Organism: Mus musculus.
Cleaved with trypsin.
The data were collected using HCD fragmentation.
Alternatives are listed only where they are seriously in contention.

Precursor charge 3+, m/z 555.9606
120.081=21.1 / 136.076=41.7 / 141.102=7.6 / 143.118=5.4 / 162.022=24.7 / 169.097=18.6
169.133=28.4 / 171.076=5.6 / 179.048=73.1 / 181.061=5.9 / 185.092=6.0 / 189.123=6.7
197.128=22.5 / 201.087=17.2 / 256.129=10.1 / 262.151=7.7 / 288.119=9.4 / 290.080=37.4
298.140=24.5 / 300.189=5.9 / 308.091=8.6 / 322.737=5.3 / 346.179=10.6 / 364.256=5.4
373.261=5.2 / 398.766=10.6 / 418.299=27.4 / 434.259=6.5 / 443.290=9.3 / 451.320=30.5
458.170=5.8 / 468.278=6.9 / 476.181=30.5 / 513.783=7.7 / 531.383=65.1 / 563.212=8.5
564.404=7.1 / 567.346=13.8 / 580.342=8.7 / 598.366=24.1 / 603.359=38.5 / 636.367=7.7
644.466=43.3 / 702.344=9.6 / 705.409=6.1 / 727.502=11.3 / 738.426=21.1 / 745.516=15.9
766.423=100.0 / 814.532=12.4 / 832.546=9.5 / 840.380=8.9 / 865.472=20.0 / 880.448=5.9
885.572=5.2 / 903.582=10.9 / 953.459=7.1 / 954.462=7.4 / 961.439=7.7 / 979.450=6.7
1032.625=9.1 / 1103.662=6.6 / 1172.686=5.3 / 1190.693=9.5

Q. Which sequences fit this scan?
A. [+304.2071]-LIITSAEASPAEC[+57.0215] (prob. 99%)

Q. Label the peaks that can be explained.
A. y1 (179.048); y2 (308.091); y4 (476.181); y5 (563.212); b1 (418.299); b2 (531.383); b3 (644.466); b4 (745.516); b5 (832.546); b6 (903.582); b7 (1032.625); b8 (1103.662); b9 (1190.693); y2-H2O (290.080); y4-H2O (458.170); b4-H2O (727.502); b5-H2O (814.532); b6-H2O (885.572); b9-H2O (1172.686); ASP internal (256.129); SAE internal (288.119); PAE internal (298.140)

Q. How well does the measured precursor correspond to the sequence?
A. Computed m/z 555.9611, giving -1.0 ppm error.

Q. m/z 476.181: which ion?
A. The peak at m/z 476.181 is assigned to y4, which represents the last 4 residues (PAEC), charge 1+.

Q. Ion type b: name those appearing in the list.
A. b1, b2, b3, b4, b5, b6, b7, b8 and b9.

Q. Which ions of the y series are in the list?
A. y1, y2, y4 and y5.